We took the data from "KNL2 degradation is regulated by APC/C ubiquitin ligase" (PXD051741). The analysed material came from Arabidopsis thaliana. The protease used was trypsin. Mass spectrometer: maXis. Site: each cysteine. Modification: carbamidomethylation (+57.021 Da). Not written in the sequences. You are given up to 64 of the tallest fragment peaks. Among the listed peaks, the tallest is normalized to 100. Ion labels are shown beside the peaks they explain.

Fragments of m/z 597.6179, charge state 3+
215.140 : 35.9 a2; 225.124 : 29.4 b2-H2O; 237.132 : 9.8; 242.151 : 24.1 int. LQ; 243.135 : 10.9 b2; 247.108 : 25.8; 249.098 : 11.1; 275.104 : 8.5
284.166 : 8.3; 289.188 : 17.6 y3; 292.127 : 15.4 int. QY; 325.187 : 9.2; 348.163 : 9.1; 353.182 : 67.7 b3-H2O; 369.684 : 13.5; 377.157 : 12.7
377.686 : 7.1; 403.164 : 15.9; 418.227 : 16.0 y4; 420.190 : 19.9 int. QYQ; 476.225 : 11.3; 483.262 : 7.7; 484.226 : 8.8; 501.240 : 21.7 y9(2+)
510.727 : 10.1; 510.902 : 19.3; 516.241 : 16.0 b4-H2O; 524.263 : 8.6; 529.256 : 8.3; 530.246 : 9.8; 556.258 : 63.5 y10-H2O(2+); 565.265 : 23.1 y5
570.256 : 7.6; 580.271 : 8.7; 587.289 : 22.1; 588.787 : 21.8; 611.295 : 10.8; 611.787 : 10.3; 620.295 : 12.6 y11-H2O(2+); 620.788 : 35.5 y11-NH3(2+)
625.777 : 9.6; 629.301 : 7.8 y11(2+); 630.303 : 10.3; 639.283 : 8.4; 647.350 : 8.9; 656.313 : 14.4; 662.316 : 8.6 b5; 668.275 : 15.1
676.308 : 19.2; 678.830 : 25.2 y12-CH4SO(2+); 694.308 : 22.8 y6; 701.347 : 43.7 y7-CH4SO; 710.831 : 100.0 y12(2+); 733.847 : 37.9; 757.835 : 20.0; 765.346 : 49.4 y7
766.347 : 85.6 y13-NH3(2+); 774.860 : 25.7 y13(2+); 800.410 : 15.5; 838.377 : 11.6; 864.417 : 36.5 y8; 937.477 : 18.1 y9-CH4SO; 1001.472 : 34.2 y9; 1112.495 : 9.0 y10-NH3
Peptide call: ELQYQQHVAEM[+15.9949]EAAK
Probability: 99%
Chemical formula: C76H119N21O27S
Theoretical neutral mass: 1789.8305 Da
Precursor mass error: +0.8 ppm
Explained intensity: 65%
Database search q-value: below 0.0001
Order not shown by the fragments: E1-L2, A13-K15